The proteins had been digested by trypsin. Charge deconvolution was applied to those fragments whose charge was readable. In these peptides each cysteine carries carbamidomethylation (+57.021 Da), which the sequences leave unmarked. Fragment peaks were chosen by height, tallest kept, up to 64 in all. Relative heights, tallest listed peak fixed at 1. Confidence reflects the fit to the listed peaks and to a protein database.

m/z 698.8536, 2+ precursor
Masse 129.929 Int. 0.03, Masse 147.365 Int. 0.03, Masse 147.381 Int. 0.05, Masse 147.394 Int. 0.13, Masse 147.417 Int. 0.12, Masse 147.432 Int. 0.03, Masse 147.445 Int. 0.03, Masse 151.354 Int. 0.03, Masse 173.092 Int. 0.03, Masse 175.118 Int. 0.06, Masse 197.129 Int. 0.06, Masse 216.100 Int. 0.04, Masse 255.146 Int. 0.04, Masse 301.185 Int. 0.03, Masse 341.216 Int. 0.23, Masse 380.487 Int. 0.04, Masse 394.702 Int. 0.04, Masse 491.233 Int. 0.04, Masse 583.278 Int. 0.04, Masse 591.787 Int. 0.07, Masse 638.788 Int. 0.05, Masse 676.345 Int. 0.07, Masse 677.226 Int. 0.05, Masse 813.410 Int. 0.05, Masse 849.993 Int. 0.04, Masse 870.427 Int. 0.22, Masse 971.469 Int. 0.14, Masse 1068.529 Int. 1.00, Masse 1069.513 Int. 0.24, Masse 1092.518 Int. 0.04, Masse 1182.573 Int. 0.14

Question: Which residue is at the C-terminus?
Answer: R, arginine.

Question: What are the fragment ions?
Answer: y1 +R 175.118; y5 676.345; y6 +H 813.410; y7 +G 870.427; y8 +T 971.469; y9 +P 1068.529; y10 +N 1182.573; y10^2+ 591.787; b9^2+ 491.233; y10-NH3^2+ 583.278; b2-H2O 197.129; a3 301.185; int TN 216.100

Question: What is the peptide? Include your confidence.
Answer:
* LTNPTGHEMQLR 99%

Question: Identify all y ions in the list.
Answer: y1, y5, y6, y7, y8, y9 and y10.

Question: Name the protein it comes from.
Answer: Dynactin subunit 4 (LOC118268469, A0A9R0F506, Spodoptera frugiperda), residues 329 to 340; number of other genes with the same peptide: 2.

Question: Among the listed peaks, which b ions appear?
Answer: b9.